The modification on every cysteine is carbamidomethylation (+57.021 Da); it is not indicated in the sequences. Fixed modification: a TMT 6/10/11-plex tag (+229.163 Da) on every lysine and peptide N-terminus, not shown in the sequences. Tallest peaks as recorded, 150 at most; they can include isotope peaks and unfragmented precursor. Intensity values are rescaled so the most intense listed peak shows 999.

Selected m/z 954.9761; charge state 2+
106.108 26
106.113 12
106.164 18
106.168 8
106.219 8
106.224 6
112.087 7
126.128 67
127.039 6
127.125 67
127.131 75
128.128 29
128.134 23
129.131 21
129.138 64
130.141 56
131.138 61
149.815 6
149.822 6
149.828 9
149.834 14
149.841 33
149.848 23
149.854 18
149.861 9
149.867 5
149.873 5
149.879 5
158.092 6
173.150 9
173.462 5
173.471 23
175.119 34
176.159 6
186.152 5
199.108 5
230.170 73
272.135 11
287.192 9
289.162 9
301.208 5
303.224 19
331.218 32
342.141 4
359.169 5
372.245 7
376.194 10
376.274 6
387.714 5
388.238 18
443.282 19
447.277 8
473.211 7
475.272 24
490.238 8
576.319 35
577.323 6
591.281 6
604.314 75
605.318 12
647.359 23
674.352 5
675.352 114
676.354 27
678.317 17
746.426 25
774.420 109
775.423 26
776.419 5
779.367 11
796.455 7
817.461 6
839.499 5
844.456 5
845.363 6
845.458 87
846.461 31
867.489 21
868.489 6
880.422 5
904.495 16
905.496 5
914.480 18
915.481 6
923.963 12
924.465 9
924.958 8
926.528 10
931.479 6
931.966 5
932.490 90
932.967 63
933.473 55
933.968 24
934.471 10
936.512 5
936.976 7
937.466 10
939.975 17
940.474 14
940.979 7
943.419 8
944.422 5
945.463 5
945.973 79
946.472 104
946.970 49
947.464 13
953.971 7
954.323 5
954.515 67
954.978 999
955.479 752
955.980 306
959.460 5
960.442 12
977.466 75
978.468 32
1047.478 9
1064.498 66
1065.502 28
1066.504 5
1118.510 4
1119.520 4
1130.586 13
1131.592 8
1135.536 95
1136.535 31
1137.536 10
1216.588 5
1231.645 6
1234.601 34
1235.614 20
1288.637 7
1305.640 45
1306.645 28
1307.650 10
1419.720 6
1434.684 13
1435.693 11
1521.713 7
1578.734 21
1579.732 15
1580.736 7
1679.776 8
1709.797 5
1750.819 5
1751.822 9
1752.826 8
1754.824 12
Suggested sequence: TGSEAVASPTTSTNSNR
Reliability: secure, 99%
Chemical formula: C73[13C]4H130N23[15N]O32
Theoretical neutral mass: 1907.9388 Da
Explained intensity: 85%
Cleavages seen: 15 of 16
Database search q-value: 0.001
Precursor neutral mass: 1907.938 Da
Order not shown by the fragments: P9-T10
Interpreted peaks: 175.119 y1, 289.162 y2, 376.194 y3, 490.238 y4, 591.281 y5, 678.317 y6, 779.367 y7, 977.466 y9, 1064.498 y10, 1135.536 y11, 1234.601 y12, 1305.640 y13, 1434.684 y14, 1521.713 y15, 1578.734 y16, 331.218 b1, 388.238 b2, 475.272 b3, 604.314 b4, 675.352 b5, 774.420 b6, 845.458 b7, 932.490 b8, 1130.586 b10, 1231.645 b11, 1419.720 b13, 158.092 y1-17, 272.135 y2-17, 359.169 y3-17, 473.211 y4-17, 959.460 y9-18, 960.442 y9-17, 1047.478 y10-17, 1118.510 y11-17, 1216.588 y12-18, 914.480 b8-18, 303.224 a1, 447.277 a3, 576.319 a4, 647.359 a5, 746.426 a6, 817.461 a7, 904.495 a8, 945.973 p-18^2, 946.472 p-17^2, 954.978 p^2, 199.108 int PT, 112.087 R-17 immonium, 230.170 tag ion, 126.128 reporter, 127.125 reporter, 127.131 reporter, 128.128 reporter, 128.134 reporter, 129.131 reporter, 129.138 reporter, 130.141 reporter, 131.138 reporter, 577.323 a4 isotope, 605.318 b4 isotope, 676.354 b5 isotope, 775.423 b6 isotope, 846.461 b7 isotope, 905.496 a8 isotope, 915.481 b8-18 isotope, 946.970 p-17^2 isotope, 947.464 p-17^2 2nd isotope, 955.479 p^2 isotope, 955.980 p^2 2nd isotope, 978.468 y9 isotope, 1065.502 y10 isotope, 1066.504 y10 2nd isotope, 1119.520 y11-17 isotope, 1131.592 b10 isotope, 1136.535 y11 isotope, 1137.536 y11 2nd isotope, 1235.614 y12 isotope, 1306.645 y13 isotope, 1307.650 y13 2nd isotope, 1435.693 y14 isotope, 1579.732 y16 isotope, 1580.736 y16 2nd isotope

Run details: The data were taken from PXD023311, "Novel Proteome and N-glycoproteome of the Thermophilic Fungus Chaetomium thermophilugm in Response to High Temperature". Taxonomy: Thermochaetoides thermophila. Recorded for this sample: strain: CGMCC 3.17990; material: mycelium; medium: CCM medium; time: 3 days growth; temperature: 30, 50 and 55 °C mixed in one TMT set; fraction: 4. The protein sample was treated with trypsin for digestion. Which instrument and fragmentation? Q Exactive Plus and HCD.